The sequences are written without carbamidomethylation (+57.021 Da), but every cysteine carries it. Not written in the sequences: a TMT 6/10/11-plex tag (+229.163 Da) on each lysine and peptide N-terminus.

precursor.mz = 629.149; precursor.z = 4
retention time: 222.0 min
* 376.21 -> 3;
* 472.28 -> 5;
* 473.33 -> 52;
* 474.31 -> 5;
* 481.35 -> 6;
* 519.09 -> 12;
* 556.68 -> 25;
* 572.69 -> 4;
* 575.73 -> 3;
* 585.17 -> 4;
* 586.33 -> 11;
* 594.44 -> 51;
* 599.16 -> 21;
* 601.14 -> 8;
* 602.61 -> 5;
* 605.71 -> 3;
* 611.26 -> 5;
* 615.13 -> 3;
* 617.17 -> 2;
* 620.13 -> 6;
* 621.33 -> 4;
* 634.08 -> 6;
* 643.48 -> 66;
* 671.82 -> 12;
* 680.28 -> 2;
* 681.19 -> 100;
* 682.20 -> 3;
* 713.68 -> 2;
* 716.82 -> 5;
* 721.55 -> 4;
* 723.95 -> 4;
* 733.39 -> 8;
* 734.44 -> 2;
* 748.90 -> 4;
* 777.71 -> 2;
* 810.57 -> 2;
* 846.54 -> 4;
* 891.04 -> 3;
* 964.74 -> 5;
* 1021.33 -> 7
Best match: IFGGEIKTHILLFLPK - near certain, 99%
Theoretical neutral mass: 2512.5754 Da | Bond coverage: 4 of 15 | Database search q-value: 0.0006 | Neutral mass: 2512.567 Da | Residues the ladder does not order: I1-H9, I10-F13
Peak identities:
m/z 681.19: b14³⁺
m/z 643.48: b13³⁺
m/z 473.33: y2
m/z 594.44: b12³⁺ or y11³⁺
m/z 556.68: y10³⁺ or b11³⁺
m/z 519.09: b10³⁺ or a3
m/z 586.33: y3
m/z 733.39: y4 or b5
m/z 1021.33: b14²⁺
m/z 474.31: y2 isotope
m/z 964.74: b13²⁺
m/z 472.28: b2-H2O
m/z 721.55: b9²⁺
m/z 376.21: y1

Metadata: Species of origin: Rattus norvegicus. Sample conditions: strain: Han Wistar (RjHan:WI); time: 12 weeks on diet; diet: CDAA and CSAA animals mixed in one TMT plex. Cleaved with trypsin. Note that the data were acquired on Orbitrap Fusion Lumos with CID fragmentation. Fragment m/z values are accurate only to about 0.5.